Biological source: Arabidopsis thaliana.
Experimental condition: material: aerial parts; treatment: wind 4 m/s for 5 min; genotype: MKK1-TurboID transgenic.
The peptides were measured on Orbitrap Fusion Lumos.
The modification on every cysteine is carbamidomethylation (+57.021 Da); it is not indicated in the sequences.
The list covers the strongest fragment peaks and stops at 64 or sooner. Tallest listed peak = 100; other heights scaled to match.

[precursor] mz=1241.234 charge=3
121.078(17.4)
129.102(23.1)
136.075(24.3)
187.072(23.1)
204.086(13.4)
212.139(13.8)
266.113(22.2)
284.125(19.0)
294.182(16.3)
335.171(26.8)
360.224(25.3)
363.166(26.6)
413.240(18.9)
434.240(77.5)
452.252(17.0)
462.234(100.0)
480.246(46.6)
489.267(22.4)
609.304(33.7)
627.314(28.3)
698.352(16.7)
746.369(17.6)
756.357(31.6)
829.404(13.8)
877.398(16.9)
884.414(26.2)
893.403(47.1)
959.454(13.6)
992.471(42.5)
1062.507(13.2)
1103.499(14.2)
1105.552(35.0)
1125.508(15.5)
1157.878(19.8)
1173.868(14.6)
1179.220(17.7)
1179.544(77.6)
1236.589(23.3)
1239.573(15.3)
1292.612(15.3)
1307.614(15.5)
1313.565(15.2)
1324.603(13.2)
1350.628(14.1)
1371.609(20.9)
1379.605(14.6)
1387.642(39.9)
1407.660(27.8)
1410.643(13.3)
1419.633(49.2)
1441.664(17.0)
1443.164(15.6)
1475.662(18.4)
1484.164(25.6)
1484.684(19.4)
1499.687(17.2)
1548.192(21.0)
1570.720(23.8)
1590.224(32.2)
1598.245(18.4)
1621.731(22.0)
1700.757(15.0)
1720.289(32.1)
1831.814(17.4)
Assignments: y3 +NVK at 360.224; y4 +E at 489.267; y6 +EQ at 746.369; y7 +M[+15.9949] at 893.403; y8 +V at 992.471; y9 +L at 1105.552; y10 +M at 1236.589; y11 +N at 1350.628; y12 +G at 1407.660; y13 +Y at 1570.720; y23^2+ at 1419.633; y25^2+ +EQ at 1548.192; y26^2+ +F at 1621.731; y29^3+ +PPV at 1179.220; b2 +EG at 187.072; b3 +P at 284.125; b5 +PV at 480.246; b6 +F at 627.314; b7 +E at 756.357; b8 +Q at 884.414; y1-H2O at 129.102; y7-CH4SO at 829.404; y23-CH4SO^2+ at 1387.642; y23-H2O^2+ at 1410.643; b3-H2O at 266.113; b4-H2O at 363.166; b5-H2O at 462.234; b6-H2O at 609.304; a5 at 452.252; int. PPV at 294.182; int. PPVFEQ at 698.352; immonium Y at 136.075
Top hit: EGPPVFEQPEMTYEKLM[+15.9949]EYGNMLVM[+15.9949]EQENVK, probability 65% / EGPPVFEQPEM[+15.9949]TYEKLMEYGNMLVM[+15.9949]EQENVK, probability 35%
Species: Arabidopsis thaliana | Measured neutral mass: 3720.680 Da